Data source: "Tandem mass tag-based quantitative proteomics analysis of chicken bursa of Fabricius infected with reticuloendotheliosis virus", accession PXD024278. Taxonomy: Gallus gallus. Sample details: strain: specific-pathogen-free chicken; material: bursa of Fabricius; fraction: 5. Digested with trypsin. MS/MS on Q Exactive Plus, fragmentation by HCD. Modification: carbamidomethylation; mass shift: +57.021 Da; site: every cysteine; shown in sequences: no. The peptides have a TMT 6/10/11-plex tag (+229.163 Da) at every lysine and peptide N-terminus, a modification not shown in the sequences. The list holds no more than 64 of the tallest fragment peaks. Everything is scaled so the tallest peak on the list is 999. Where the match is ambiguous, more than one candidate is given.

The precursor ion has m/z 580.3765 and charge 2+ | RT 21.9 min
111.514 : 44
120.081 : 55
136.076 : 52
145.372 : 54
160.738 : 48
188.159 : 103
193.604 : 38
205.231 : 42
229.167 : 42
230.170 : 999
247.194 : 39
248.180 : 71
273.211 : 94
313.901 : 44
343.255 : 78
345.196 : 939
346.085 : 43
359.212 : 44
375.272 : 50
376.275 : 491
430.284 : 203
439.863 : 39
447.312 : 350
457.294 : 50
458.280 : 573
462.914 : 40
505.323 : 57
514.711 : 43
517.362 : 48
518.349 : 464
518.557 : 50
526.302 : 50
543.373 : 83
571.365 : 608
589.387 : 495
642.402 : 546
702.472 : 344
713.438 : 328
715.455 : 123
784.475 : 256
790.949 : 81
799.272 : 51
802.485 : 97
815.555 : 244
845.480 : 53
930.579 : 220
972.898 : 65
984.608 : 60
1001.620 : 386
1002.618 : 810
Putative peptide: DIIAAAK
Probability correct: 60%
Could also be: DILAAAK 40%
The I/L forms fit the peaks equally well.
Precursor neutral mass: 1158.738 Da
Ions assigned (best match):
* 376.275 = y_1
* 447.312 = y_2
* 518.349 = y_3
* 589.387 = y_4
* 702.472 = y_5
* 815.555 = y_6
* 345.196 = b_1
* 458.280 = b_2
* 571.365 = b_3
* 642.402 = b_4
* 713.438 = b_5
* 784.475 = b_6
* 430.284 = a_2
* 543.373 = a_3
* 230.170 = intact tag